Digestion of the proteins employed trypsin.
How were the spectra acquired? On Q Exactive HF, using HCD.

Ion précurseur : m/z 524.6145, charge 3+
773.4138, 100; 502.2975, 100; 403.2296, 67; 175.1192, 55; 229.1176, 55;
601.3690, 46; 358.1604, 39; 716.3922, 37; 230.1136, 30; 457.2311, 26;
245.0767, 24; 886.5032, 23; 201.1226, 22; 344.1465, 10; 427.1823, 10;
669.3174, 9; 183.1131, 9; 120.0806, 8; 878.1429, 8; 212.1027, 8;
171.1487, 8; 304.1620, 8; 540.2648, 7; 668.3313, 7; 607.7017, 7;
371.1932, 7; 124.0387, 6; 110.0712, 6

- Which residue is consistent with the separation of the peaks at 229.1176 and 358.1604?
  The match is glutamate (E): gap 129.0428, residue mass 129.0426.

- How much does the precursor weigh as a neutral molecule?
  1570.822 Da, calculated as (m/z − 1.00728) × 3.

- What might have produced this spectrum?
  IDEVTQIGDVVVER - very high, 99%

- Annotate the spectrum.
  175.1192 is y1, 201.1226 is a2, 212.1027 is int(TQ-18), 229.1176 is b2, 230.1136 is int(TQ), 245.0767 is int(DE), 304.1620 is y2, 344.1465 is int(DEV), 358.1604 is b3, 371.1932 is int(GDVV), 403.2296 is y3, 457.2311 is b4, 502.2975 is y4, 540.2648 is b5-18, 601.3690 is y5, 668.3313 is b6-18, 669.3174 is b6-17, 716.3922 is y6, 773.4138 is y7, 886.5032 is y8

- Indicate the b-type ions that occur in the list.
  b2, b3 and b4.